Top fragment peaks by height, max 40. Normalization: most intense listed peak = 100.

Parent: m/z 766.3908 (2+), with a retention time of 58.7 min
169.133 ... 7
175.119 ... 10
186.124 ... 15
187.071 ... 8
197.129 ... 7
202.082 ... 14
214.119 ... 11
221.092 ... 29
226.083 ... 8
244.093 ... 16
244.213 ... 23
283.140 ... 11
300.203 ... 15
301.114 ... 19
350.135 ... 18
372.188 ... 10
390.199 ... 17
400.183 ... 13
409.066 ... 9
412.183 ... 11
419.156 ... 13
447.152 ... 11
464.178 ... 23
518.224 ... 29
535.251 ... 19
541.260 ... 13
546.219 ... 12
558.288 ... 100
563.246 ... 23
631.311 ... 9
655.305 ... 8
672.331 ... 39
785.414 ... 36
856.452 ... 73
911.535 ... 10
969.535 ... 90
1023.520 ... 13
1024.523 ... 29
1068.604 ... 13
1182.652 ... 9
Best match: YGENVLALNPANEK, confident
Calculated monoisotopic mass: 1530.7678 Da | Share of listed intensity explained: 78% | Cleavages seen: 9 of 13 | Species: Entamoeba histolytica | Stretches of unproven order: Y1-G2, P10-A11, N12-K14
Fragment assignments:
* 390.199 = y3
* 558.288 = y5
* 672.331 = y6
* 785.414 = y7
* 856.452 = y8
* 969.535 = y9
* 1068.604 = y10
* 1182.652 = y11
* 221.092 = b2
* 350.135 = b3
* 464.178 = b4
* 563.246 = b5
* 372.188 = y3-H2O
* 541.260 = y5-NH3
* 655.305 = y6-NH3
* 447.152 = b4-NH3
* 546.219 = b5-NH3
* 535.251 = a5
* 186.124 = int(NV-CO)
* 187.071 = int(GE)
* 214.119 = int(NV)
* 226.083 = int(EN-H2O)
* 244.093 = int(EN)
* 283.140 = int(NPA)
* 301.114 = int(GEN)
* 400.183 = int(GENV)
* 412.183 = int(PANE)

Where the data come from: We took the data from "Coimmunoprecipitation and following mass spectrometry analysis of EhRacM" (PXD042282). Taxon: Entamoeba histolytica HM-1:IMSS. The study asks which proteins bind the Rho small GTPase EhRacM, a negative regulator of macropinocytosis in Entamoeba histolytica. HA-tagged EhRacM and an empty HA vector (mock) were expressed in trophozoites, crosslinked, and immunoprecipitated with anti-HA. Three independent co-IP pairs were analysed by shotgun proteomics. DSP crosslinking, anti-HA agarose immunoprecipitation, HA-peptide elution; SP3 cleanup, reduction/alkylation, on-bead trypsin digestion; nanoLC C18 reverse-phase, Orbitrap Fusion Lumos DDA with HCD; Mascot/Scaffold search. The sample: strain: HM-1:IMSS; material: trophozoites; genotype: empty vector (pEhEx-HA mock); treatment: DSP crosslinking; medium: BIS medium; extract: anti-HA co-immunoprecipitation eluate. Enzyme: trypsin. Instrument = Orbitrap Fusion Lumos.